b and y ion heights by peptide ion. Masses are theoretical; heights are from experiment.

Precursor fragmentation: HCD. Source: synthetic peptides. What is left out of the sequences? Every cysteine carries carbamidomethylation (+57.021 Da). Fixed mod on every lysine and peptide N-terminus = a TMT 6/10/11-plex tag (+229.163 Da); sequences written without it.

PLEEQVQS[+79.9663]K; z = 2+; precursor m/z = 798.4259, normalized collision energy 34
327.223 900 b1+
376.276 9600 y1+
440.307 5801 b2+
543.274 700 y2+
569.350 9302 b3+
698.392 7700 b4+
770.401 600 y4+
826.451 10000 b5+
925.519 7300 b6+
1053.578 3601 b7+

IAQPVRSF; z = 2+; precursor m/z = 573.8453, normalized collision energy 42
166.086 800 y1+
253.118 800 y2+
343.254 2800 b1+
409.219 600 y3+
414.291 3799 b2+
447.790 1500 b6++
508.288 200 y4+
542.350 10000 b3+
605.341 1801 y5+
639.403 300 b4+
733.399 700 y6+
738.471 900 b5+
804.436 2700 y7+

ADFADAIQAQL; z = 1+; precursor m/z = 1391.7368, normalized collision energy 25
301.207 400 b1+
416.234 2300 b2+
459.256 300 y4+
563.303 900 b3+
634.340 1700 b4+
749.367 8101 b5+
820.404 5601 b6+
933.488 10000 b7+
976.510 200 y9+
1061.547 7500 b8+
1091.537 100 y10+
1132.584 6499 b9+
1260.642 5601 b10+

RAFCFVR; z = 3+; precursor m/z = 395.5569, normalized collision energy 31
175.119 10000 y1+
193.639 2400 b1++
211.132 500 y3++
229.158 600 b2++
274.187 3701 y2+
291.147 1100 y4++
302.692 1400 b3++
382.707 6499 b4++
421.256 9902 y3+
456.242 7002 b5++
505.776 3601 b6++
581.286 9199 y4+
604.377 900 b3+
728.355 2000 y5+
764.407 600 b4+
799.392 1899 y6+
911.476 1000 b5+